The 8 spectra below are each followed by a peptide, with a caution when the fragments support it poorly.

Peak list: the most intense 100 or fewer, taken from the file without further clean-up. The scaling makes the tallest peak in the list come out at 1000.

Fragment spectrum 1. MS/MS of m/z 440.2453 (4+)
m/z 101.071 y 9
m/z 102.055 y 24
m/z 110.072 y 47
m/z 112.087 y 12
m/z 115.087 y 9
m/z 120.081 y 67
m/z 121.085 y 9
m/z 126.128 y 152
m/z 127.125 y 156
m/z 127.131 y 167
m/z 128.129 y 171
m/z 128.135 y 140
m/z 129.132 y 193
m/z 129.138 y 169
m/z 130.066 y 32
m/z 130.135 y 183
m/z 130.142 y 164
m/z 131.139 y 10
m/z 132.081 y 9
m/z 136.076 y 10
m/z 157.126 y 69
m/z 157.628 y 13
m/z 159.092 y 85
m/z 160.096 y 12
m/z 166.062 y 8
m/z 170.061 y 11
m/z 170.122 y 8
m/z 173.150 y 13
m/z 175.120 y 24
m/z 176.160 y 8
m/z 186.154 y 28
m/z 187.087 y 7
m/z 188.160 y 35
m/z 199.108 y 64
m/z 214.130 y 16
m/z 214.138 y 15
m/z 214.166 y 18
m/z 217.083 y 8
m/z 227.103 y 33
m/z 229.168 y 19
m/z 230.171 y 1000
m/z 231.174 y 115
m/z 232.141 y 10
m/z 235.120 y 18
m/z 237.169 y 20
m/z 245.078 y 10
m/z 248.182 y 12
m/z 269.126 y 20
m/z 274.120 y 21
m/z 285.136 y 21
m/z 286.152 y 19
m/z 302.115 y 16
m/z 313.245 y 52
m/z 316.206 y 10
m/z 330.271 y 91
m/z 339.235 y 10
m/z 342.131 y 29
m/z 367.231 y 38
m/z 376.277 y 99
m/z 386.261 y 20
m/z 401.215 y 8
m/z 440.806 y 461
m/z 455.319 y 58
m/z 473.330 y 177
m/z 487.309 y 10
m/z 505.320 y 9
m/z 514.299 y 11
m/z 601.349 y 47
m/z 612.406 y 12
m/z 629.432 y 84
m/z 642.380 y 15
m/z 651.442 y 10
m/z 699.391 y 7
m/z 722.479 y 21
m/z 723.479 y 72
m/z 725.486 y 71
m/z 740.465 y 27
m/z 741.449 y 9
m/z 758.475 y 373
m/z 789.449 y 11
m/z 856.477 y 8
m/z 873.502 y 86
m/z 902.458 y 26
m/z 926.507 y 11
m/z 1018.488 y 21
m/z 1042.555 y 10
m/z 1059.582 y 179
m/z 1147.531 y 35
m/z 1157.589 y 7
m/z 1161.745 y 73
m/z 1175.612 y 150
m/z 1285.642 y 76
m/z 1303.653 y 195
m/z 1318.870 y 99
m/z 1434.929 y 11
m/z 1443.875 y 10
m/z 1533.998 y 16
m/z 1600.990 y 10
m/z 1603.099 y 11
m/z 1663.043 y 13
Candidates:
- (tmt)-KPEDWDERPK(tmt) [0.80]
- K(tmt)PEDWDERPK(tmt) [0.15]
What each peak is for the leading candidate: 376.277 [y1+] | 473.330 [y2+] | 237.169 [y2++] | 629.432 [y3+] | 758.475 [y4+] | 873.502 [y5+] | 1059.582 [y6+] | 1303.653 [y8+] | 455.319 [b2+] | 699.391 [b4+] | 1285.642 [b8+] | 612.406 [y3-NH3+] | 740.465 [y4-H2O+] | 741.449 [y4-NH3+] | 856.477 [y5-NH3+] | 1042.555 [y6-NH3+] | 1157.589 [y7-NH3+] | 330.271 [a1+] | 342.131 [int(PED)] | 102.055 [imm(E)] | 112.087 [imm(R-NH3)] | 159.092 [imm(W)] | 230.171 [tag ion] | 126.128 [reporter ion] | 127.125 [reporter ion] | 127.131 [reporter ion] | 128.129 [reporter ion] | 128.135 [reporter ion] | 129.132 [reporter ion] | 129.138 [reporter ion] | 130.135 [reporter ion] | 130.142 [reporter ion] | 131.139 [reporter ion] | 160.096 [imm(W) isotope] | 231.174 [tag ion isotope]

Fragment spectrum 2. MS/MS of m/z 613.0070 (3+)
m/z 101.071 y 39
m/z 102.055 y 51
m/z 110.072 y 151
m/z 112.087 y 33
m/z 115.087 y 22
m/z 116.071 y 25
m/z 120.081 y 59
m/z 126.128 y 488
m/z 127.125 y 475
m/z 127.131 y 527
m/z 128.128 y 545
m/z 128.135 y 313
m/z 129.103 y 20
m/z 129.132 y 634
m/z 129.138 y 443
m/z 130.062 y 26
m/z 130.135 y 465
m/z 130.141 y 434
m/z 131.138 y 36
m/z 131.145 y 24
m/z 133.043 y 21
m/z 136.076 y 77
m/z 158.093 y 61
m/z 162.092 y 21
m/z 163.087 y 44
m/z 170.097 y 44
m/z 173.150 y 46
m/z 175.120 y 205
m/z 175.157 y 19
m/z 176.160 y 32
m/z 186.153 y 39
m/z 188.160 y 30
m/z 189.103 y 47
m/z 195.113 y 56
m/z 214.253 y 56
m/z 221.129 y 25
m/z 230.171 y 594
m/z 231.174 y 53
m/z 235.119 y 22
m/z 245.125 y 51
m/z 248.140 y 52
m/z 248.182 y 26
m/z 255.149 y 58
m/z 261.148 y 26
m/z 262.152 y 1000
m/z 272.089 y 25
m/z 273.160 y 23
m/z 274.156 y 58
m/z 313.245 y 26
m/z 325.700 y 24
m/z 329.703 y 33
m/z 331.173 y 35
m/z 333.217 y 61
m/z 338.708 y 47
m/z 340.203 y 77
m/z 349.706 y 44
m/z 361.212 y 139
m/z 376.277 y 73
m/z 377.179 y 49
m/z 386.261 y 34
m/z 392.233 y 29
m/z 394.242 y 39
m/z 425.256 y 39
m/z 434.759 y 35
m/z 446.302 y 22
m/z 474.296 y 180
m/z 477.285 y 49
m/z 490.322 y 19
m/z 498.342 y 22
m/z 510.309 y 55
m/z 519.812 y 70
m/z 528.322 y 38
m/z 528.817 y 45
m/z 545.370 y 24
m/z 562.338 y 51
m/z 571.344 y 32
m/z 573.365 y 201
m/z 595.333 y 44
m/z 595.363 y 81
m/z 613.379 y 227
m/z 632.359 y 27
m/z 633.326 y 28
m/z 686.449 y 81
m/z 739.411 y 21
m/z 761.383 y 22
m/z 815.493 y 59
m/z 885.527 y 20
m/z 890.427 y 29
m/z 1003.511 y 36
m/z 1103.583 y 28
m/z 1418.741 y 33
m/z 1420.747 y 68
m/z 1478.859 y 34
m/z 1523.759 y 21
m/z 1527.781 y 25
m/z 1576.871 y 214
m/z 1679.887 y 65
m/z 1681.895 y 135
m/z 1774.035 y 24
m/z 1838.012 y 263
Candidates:
- (tmt)-MLVIEQC(cam)K(tmt)N(deam)SR [0.99]
What each peak is: 175.120 [y1+] | 262.152 [y2+] | 377.179 [y3+] | 361.212 [b1+] | 474.296 [b2+] | 573.365 [b3+] | 686.449 [b4+] | 815.493 [b5+] | 1103.583 [b7+] | 158.093 [y1-NH3+] | 245.125 [y2-NH3+] | 333.217 [a1+] | 446.302 [a2+] | 545.370 [a3+] | 633.326 [int(C(cam)K(tmt)N(deam))] | 761.383 [int(QC(cam)K(tmt)N(deam))] | 101.071 [imm(Q)] | 102.055 [imm(E)] | 112.087 [imm(R-NH3)] | 133.043 [imm(C(cam))] | 230.171 [tag ion] | 126.128 [reporter ion] | 127.125 [reporter ion] | 127.131 [reporter ion] | 128.128 [reporter ion] | 128.135 [reporter ion] | 129.132 [reporter ion] | 129.138 [reporter ion] | 130.135 [reporter ion] | 130.141 [reporter ion] | 131.138 [reporter ion] | 131.145 [reporter ion] | 231.174 [tag ion isotope]

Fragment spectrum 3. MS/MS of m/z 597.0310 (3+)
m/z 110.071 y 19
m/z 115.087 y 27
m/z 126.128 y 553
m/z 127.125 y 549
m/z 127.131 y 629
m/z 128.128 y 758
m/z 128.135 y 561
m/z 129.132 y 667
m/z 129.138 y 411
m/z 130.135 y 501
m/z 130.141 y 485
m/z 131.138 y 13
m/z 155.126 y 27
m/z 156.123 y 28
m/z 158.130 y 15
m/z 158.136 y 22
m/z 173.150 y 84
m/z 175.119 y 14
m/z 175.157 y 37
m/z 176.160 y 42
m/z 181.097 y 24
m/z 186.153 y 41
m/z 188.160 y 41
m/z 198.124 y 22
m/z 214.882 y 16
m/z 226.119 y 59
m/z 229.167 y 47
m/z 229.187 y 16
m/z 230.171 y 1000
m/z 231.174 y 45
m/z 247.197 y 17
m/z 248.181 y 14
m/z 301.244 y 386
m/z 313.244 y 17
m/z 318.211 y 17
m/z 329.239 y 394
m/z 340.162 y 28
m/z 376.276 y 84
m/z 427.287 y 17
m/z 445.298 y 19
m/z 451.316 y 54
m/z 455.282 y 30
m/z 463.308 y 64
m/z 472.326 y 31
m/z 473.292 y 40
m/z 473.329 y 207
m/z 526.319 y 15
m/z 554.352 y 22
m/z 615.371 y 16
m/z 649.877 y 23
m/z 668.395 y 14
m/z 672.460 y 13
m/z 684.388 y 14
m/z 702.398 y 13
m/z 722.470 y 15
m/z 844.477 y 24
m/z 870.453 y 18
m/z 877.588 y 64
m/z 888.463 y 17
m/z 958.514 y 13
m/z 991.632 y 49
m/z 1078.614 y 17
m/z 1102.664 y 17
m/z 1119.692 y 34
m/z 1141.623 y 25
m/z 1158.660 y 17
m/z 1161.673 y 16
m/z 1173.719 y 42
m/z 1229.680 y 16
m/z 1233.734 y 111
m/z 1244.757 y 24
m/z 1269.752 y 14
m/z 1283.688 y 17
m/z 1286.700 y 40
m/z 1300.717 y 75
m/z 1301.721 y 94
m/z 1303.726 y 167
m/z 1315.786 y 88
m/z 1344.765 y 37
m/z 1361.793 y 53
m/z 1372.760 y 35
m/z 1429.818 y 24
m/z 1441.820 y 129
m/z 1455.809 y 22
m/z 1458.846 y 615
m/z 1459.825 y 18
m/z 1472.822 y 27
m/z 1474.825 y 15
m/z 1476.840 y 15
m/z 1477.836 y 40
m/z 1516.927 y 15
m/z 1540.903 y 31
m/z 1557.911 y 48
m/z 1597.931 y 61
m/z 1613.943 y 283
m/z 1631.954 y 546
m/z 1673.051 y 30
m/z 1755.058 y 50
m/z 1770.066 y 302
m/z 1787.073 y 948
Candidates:
- (tmt)-VPQNQNGK(tmt)SK(tmt) selected as M+2 [0.99]
What each peak is: 376.276 [y1+] | 463.308 [y2+] | 877.588 [y4+] | 991.632 [y5+] | 1119.692 [y6+] | 1233.734 [y7+] | 1361.793 [y8+] | 1458.846 [y9+] | 329.239 [b1+] | 554.352 [b3+] | 668.395 [b4+] | 445.298 [y2-H2O+] | 1102.664 [y6-NH3+] | 1344.765 [y8-NH3+] | 1441.820 [y9-NH3+] | 301.244 [a1+] | 1787.073 [p+] | 340.162 [int(PQN)] | 230.171 [tag ion] | 126.128 [reporter ion] | 127.125 [reporter ion] | 127.131 [reporter ion] | 128.128 [reporter ion] | 128.135 [reporter ion] | 129.132 [reporter ion] | 129.138 [reporter ion] | 130.135 [reporter ion] | 130.141 [reporter ion] | 131.138 [reporter ion] | 231.174 [tag ion isotope]

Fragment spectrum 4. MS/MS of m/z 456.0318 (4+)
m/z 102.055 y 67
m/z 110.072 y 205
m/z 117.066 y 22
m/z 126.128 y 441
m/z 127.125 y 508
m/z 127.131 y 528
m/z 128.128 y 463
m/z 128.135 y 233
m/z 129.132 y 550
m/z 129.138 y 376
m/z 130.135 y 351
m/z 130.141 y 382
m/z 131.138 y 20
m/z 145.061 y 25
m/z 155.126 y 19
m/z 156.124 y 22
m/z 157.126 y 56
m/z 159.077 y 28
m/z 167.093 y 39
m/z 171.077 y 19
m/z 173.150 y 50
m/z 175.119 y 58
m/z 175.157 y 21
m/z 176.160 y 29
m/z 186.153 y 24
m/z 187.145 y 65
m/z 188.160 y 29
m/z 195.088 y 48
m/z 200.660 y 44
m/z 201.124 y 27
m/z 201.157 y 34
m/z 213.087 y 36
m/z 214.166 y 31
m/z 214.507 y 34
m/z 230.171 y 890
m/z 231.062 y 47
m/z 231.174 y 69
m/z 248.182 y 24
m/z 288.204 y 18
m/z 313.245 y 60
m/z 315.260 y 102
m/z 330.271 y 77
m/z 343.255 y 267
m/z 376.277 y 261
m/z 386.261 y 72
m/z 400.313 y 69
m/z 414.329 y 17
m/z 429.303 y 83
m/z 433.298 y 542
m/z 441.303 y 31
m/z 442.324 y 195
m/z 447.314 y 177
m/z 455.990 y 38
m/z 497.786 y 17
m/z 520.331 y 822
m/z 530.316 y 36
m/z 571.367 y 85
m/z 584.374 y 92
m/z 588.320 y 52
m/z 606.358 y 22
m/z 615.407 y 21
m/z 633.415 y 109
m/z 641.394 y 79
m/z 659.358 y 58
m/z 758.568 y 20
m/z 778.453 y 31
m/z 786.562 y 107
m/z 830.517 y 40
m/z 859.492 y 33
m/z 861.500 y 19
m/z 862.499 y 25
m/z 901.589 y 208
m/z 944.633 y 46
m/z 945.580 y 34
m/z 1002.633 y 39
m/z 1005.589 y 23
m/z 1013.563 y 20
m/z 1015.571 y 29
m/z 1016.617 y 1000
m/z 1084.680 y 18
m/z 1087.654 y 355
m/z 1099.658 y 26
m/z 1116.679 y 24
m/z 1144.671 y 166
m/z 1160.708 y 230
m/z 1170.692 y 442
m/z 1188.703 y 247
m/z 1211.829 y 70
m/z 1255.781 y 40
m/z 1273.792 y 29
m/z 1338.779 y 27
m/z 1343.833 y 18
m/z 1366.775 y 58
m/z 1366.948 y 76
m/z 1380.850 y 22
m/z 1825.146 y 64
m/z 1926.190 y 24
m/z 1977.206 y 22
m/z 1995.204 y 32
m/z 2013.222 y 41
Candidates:
- K(tmt)AK(tmt)DDATLSGK(tmt) [0.98]
What each peak is: 376.277 [y1+] | 433.298 [y2+] | 520.331 [y3+] | 633.415 [y4+] | 429.303 [b2+] | 786.562 [b3+] | 901.589 [b4+] | 1016.617 [b5+] | 1087.654 [b6+] | 1188.703 [b7+] | 615.407 [y4-H2O+] | 1170.692 [b7-H2O+] | 330.271 [a1+] | 758.568 [a3+] | 1160.708 [a7+] | 117.066 [int(SG-CO)] | 145.061 [int(SG)] | 201.124 [int(LS)] | 231.062 [int(DD)] | 588.320 [int(K(tmt)DD)] | 659.358 [int(AK(tmt)DD)] | 230.171 [tag ion] | 126.128 [reporter ion] | 127.125 [reporter ion] | 127.131 [reporter ion] | 128.128 [reporter ion] | 128.135 [reporter ion] | 129.132 [reporter ion] | 129.138 [reporter ion] | 130.135 [reporter ion] | 130.141 [reporter ion] | 131.138 [reporter ion] | 231.174 [tag ion isotope]

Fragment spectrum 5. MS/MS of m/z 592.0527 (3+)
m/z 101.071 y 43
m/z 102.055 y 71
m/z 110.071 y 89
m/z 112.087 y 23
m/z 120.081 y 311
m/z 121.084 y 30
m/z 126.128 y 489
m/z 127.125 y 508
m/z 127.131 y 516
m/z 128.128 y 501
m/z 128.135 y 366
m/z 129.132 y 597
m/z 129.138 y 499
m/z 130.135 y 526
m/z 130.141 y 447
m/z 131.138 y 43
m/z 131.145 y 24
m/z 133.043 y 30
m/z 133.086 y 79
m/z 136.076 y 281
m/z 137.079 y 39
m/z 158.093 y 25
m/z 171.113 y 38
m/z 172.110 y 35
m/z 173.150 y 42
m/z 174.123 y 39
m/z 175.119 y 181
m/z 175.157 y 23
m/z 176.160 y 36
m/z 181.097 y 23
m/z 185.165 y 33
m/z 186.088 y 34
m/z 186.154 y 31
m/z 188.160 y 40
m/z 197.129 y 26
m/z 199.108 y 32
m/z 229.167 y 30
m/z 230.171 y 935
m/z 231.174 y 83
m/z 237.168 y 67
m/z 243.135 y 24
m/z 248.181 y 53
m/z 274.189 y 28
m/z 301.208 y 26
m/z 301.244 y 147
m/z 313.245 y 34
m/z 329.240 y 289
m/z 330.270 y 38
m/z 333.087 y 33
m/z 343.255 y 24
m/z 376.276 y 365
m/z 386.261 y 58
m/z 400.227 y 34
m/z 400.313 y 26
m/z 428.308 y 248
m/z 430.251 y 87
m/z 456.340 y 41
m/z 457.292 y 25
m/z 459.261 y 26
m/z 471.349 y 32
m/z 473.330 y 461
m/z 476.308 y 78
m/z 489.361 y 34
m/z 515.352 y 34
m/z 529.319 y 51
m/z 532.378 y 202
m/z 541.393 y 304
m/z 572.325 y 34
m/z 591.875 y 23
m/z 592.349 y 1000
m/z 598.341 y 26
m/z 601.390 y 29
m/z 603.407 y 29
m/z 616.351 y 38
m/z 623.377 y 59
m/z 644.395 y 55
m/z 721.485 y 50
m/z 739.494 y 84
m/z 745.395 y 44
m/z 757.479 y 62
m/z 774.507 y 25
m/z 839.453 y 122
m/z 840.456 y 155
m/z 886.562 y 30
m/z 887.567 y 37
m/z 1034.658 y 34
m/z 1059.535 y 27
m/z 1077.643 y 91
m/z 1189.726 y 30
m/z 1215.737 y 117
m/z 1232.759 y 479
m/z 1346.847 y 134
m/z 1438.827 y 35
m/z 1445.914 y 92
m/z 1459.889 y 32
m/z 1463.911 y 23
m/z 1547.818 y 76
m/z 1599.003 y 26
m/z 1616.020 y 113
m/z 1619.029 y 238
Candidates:
- (tmt)-VVLPTFILEK(tmt)R selected as M+1 [0.99]
What each peak is: 175.119 [y1+] | 532.378 [y2+] | 774.507 [y4+] | 1034.658 [y6+] | 1232.759 [y8+] | 329.240 [b1+] | 428.308 [b2+] | 541.393 [b3+] | 739.494 [b5+] | 886.562 [b6+] | 158.093 [y1-NH3+] | 515.352 [y2-NH3+] | 644.395 [y3-NH3+] | 757.479 [y4-NH3+] | 1215.737 [y8-NH3+] | 721.485 [b5-H2O+] | 301.244 [a1+] | 400.313 [a2+] | 459.261 [int(LPTF)] | 102.055 [imm(E)] | 112.087 [imm(R-NH3)] | 120.081 [imm(F)] | 230.171 [tag ion] | 126.128 [reporter ion] | 127.125 [reporter ion] | 127.131 [reporter ion] | 128.128 [reporter ion] | 128.135 [reporter ion] | 129.132 [reporter ion] | 129.138 [reporter ion] | 130.135 [reporter ion] | 130.141 [reporter ion] | 131.138 [reporter ion] | 131.145 [reporter ion] | 121.084 [imm(F) isotope] | 231.174 [tag ion isotope] | 887.567 [b6+ isotope]

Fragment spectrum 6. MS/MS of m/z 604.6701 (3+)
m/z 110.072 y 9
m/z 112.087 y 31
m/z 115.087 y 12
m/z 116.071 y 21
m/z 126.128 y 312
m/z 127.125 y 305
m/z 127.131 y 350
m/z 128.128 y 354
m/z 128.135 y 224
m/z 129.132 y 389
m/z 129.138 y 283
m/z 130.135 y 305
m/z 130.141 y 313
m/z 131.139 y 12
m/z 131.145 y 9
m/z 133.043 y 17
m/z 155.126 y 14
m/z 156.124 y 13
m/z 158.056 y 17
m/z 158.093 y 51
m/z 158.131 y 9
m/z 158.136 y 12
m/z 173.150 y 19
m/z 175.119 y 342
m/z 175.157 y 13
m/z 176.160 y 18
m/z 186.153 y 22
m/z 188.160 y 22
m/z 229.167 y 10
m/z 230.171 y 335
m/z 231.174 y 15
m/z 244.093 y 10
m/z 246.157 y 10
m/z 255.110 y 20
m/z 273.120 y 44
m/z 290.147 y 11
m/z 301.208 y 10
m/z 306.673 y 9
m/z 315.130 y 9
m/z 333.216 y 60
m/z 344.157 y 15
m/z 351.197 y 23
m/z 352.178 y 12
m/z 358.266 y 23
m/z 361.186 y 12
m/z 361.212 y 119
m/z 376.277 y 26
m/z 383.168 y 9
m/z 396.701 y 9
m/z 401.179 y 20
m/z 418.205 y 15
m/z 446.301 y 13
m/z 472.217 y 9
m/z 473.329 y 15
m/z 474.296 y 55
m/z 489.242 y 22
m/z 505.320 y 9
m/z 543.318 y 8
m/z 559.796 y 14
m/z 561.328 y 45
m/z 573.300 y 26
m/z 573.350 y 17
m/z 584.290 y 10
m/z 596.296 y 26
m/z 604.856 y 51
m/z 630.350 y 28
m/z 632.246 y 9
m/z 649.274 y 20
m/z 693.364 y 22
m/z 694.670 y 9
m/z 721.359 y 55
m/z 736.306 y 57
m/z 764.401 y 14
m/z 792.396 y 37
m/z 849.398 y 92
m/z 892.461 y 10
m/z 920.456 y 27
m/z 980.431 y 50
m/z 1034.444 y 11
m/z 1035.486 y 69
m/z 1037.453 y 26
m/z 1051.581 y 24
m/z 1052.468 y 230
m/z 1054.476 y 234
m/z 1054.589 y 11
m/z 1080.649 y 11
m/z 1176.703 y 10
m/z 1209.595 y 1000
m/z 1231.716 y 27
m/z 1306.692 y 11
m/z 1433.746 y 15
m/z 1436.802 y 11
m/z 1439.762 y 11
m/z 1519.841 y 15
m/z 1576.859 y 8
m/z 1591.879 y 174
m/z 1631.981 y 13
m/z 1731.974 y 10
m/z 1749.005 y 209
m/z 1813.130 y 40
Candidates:
- (tmt)-INK(tmt)M(ox)LSC(cam)AGADR selected as M+2 [0.90]
What each peak is: 175.119 [y1+] | 290.147 [y2+] | 361.186 [y3+] | 418.205 [y4+] | 489.242 [y5+] | 649.274 [y6+] | 736.306 [y7+] | 849.398 [y8+] | 158.093 [y1-NH3+] | 273.120 [y2-NH3+] | 344.157 [y3-NH3+] | 401.179 [y4-NH3+] | 472.217 [y5-NH3+] | 632.246 [y6-NH3+] | 112.087 [imm(R-NH3)] | 133.043 [imm(C(cam))] | 230.171 [tag ion] | 126.128 [reporter ion] | 127.125 [reporter ion] | 127.131 [reporter ion] | 128.128 [reporter ion] | 128.135 [reporter ion] | 129.132 [reporter ion] | 129.138 [reporter ion] | 130.135 [reporter ion] | 130.141 [reporter ion] | 131.139 [reporter ion] | 131.145 [reporter ion] | 231.174 [tag ion isotope]

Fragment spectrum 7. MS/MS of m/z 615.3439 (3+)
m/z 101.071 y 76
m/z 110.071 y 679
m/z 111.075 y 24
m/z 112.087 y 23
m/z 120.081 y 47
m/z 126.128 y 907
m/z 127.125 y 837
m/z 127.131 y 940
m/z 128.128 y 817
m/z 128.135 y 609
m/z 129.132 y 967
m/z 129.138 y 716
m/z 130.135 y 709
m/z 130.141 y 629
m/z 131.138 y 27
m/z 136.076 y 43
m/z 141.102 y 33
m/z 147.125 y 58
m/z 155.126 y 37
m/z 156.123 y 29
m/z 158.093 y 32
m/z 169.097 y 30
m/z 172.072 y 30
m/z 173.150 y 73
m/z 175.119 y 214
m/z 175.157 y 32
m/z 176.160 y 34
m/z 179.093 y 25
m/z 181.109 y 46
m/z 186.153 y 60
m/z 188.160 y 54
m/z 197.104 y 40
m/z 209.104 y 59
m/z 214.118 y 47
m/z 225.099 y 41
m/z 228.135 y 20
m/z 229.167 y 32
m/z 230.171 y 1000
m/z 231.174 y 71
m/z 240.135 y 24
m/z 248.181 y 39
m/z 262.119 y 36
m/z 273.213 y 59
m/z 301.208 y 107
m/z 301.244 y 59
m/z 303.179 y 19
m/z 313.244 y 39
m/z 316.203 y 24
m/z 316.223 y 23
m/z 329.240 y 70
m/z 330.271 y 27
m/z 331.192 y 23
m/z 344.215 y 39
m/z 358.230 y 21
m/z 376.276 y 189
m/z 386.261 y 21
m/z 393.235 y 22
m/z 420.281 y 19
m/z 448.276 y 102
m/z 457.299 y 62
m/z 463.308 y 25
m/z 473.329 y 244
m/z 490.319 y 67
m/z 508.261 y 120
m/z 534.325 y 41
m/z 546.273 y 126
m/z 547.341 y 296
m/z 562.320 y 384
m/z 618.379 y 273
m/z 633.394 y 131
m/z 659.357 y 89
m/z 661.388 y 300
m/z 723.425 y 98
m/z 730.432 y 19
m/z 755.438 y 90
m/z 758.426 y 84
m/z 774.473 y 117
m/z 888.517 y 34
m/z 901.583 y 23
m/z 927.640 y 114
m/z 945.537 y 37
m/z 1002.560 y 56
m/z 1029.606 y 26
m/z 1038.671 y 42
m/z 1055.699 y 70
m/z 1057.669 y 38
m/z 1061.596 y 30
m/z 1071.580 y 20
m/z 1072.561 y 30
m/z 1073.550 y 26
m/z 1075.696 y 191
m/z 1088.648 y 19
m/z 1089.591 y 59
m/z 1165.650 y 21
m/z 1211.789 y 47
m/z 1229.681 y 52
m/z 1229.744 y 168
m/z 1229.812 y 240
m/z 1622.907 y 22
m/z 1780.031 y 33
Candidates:
- (tmt)-AFNVINGGSHAGNK(tmt) [0.99]
What each peak is: 376.276 [y1+] | 490.319 [y2+] | 547.341 [y3+] | 618.379 [y4+] | 755.438 [y5+] | 301.208 [b1+] | 448.276 [b2+] | 562.320 [b3+] | 661.388 [b4+] | 774.473 [b5+] | 888.517 [b6+] | 945.537 [b7+] | 1002.560 [b8+] | 1089.591 [b9+] | 1071.580 [b9-H2O+] | 1072.561 [b9-NH3+] | 273.213 [a1+] | 420.281 [a2+] | 534.325 [a3+] | 633.394 [a4+] | 1061.596 [a9+] | 110.071 [imm(H)] | 120.081 [imm(F)] | 230.171 [tag ion] | 126.128 [reporter ion] | 127.125 [reporter ion] | 127.131 [reporter ion] | 128.128 [reporter ion] | 128.135 [reporter ion] | 129.132 [reporter ion] | 129.138 [reporter ion] | 130.135 [reporter ion] | 130.141 [reporter ion] | 131.138 [reporter ion] | 111.075 [imm(H) isotope] | 231.174 [tag ion isotope]

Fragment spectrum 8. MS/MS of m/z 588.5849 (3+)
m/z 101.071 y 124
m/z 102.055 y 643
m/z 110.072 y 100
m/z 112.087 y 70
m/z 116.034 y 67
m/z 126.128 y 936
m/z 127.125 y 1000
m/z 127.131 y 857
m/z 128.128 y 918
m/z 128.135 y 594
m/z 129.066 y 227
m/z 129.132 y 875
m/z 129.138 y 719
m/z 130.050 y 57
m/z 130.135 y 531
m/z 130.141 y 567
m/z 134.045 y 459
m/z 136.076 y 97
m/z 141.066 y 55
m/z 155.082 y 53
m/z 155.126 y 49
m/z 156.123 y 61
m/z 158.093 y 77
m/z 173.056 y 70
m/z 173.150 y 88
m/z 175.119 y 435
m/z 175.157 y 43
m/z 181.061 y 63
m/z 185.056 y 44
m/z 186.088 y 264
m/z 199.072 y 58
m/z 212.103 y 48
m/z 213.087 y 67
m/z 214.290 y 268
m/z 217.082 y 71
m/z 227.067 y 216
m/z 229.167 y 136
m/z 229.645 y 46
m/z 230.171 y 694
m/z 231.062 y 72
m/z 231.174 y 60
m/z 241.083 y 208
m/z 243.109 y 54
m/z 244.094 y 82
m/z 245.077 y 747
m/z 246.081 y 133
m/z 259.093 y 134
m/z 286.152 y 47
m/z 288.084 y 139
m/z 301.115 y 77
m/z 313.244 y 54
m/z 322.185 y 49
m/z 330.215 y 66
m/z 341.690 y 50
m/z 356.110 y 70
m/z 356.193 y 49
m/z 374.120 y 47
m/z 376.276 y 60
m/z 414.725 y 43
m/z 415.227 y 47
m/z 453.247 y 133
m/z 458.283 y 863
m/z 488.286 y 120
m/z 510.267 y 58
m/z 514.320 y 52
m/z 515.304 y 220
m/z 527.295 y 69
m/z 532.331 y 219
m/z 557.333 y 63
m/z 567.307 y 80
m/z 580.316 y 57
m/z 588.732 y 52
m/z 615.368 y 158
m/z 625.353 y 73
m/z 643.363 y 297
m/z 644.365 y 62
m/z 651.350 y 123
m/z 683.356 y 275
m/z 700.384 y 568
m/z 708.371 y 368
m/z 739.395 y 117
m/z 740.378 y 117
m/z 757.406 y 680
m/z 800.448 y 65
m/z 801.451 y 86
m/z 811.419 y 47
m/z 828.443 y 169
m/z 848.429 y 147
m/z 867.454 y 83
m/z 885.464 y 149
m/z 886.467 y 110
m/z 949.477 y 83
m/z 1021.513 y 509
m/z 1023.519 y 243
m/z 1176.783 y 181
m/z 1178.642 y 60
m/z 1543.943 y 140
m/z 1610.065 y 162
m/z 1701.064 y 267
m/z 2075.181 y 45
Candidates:
- (tmt)-K(succ)GQGGAGAGDDEEED [0.90]
What each peak is: 134.045 [y1+] | 458.283 [b1+] | 229.645 [b1++] | 515.304 [b2+] | 643.363 [b3+] | 322.185 [b3++] | 700.384 [b4+] | 757.406 [b5+] | 828.443 [b6+] | 414.725 [b6++] | 885.464 [b7+] | 116.034 [y1-H2O+] | 245.077 [y2-H2O+] | 374.120 [y3-H2O+] | 625.353 [b3-H2O+] | 683.356 [b4-NH3+] | 341.690 [b4-H2O++] | 739.395 [b5-H2O+] | 740.378 [b5-NH3+] | 811.419 [b6-NH3+] | 867.454 [b7-H2O+] | 615.368 [a3+] | 800.448 [a6+] | 186.088 [int(GGA)] | 243.109 [int(GQG)] | 244.094 [int(AGD)] | 288.084 [int(GDD)] | 301.115 [int(GAGD)] | 101.071 [imm(Q)] | 102.055 [imm(E)] | 230.171 [tag ion] | 126.128 [reporter ion] | 127.125 [reporter ion] | 127.131 [reporter ion] | 128.128 [reporter ion] | 128.135 [reporter ion] | 129.132 [reporter ion] | 129.138 [reporter ion] | 130.135 [reporter ion] | 130.141 [reporter ion] | 231.174 [tag ion isotope] | 246.081 [y2-H2O+ isotope] | 644.365 [b3+ isotope] | 886.467 [b7+ isotope]

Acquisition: The specimen is from Homo sapiens. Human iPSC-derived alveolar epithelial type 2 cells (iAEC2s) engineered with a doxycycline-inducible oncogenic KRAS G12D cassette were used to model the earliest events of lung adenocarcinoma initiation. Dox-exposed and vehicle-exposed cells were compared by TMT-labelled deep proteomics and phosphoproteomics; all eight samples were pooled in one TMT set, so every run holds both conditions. Proteolysis: trypsin. These spectra were measured on Q Exactive HF-X. Note that fragments of known charge are reported as if singly charged.